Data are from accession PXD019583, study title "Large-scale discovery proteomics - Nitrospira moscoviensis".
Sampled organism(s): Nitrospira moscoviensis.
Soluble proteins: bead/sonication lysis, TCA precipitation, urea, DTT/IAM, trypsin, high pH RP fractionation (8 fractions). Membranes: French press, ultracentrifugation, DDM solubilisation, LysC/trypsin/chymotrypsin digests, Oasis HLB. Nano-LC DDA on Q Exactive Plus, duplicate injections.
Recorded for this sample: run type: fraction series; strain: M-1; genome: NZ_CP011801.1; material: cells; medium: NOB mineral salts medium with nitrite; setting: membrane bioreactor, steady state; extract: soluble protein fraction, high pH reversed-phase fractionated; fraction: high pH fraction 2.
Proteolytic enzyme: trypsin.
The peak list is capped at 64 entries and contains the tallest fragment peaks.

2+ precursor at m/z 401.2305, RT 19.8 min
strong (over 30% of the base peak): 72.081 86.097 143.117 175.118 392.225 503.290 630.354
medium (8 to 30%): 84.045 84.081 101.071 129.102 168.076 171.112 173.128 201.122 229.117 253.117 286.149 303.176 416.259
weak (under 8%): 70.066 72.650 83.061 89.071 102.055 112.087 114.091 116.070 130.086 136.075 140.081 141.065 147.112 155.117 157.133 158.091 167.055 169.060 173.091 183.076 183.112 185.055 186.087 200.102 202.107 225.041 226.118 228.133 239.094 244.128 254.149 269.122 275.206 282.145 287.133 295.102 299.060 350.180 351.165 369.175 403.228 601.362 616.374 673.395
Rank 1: QGLSIQR - 0.99
Mods: none | Monoisotopic mass: 800.4505 Da | Precursor error: -5.0 ppm | Cleavages seen: 6 of 6 | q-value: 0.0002 | From protein: DNA gyrase subunit B (gyrB, A0A0K2G792) | Measured neutral mass: 800.446 Da | Residues the ladder does not order: none
Fragment annotation: 84.045 = immonium Q-NH3, 86.097 = immonium L/I, 101.071 = a1, 112.087 = immonium R-NH3, 143.117 = int. GL-CO, 158.091 = a2, 168.076 = b2-H2O, 169.060 = b2-NH3, 171.112 = int. GL, 173.128 = int. LS-CO, 175.118 = y1, 183.112 = int. LS-H2O, 186.087 = b2, 201.122 = int. LS, 282.145 = b3-NH3, 286.149 = y2-NH3, 303.176 = y2, 369.175 = b4-NH3, 392.225 = precursor-H2O²⁺, 416.259 = y3, 503.290 = y4, 616.374 = y5, 673.395 = y6